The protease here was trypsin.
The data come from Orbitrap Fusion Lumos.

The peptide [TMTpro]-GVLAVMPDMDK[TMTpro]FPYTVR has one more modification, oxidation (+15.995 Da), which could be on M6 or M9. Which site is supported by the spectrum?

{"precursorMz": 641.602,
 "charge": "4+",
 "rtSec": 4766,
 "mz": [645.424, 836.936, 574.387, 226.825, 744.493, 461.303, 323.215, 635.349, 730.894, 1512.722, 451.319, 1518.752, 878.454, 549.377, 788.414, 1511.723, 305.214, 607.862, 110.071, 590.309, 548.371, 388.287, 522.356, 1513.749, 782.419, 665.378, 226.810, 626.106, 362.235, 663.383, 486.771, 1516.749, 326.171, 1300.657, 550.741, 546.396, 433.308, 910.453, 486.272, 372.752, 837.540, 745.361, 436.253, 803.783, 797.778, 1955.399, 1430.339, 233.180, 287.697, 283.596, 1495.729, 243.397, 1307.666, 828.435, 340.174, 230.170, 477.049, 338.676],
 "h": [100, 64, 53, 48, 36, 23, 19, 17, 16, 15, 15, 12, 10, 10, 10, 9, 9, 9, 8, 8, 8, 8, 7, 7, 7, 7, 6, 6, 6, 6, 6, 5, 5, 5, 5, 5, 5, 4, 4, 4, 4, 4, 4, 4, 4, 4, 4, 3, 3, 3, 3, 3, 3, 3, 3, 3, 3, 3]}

The site is M6, that is, [TMTpro]-GVLAVM[Oxidation]PDMDK[TMTpro]FPYTVR. The ions y9^2 at 730.894, y10^2 at 788.414 and y11^2 at 836.936 fit M6 and not M9.

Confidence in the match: 99%
Fragment assignments:
  305.214 tag ion
  362.235 b1
  433.308 a2
  461.303 b2
  546.396 a3
  574.387 b3
  607.862 y7^2
  635.349 y5
  645.424 b4
  665.378 y8^2
  730.894 y9^2
  744.493 b5
  782.419 y6
  788.414 y10^2
  836.936 y11^2
  878.454 y12-CH4SO^2
  910.453 y12^2